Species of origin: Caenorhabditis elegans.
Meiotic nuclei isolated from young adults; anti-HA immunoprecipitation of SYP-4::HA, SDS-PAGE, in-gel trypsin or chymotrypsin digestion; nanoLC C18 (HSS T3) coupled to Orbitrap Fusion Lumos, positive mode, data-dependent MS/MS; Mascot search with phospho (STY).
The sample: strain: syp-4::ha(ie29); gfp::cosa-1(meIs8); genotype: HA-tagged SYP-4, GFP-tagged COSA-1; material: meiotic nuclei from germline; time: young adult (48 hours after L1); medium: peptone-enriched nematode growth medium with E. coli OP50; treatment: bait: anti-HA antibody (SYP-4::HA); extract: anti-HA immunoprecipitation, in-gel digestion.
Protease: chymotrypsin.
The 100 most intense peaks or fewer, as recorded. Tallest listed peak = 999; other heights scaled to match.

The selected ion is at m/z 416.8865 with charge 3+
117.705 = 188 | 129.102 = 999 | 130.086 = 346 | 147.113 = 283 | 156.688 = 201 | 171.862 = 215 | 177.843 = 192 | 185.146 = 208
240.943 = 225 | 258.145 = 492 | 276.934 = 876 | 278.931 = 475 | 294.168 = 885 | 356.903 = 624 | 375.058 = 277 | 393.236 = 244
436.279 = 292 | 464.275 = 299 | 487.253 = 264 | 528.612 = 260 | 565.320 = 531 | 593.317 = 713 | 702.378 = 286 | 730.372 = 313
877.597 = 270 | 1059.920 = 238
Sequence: RHVAEHKDEK [99%]
Elemental formula: C52H85N19O17 | Precursor error: +0.5 ppm | Share of listed intensity explained: 58% | Cleavages seen: 7 of 9 | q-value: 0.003 | Protein match: Vitellogenin-6 (vit-6, P18948) | Specificity: one end was not made by the enzyme
Matched peaks: 129.102 (y1-H2O); 130.086 (y1-NH3); 147.113 (y1); 258.145 (y2-H2O); 294.168 (b2); 393.236 (b3); 436.279 (a4); 464.275 (b4); 487.253 (b8²⁺); 565.320 (a5); 593.317 (b5); 702.378 (a6); 730.372 (b6)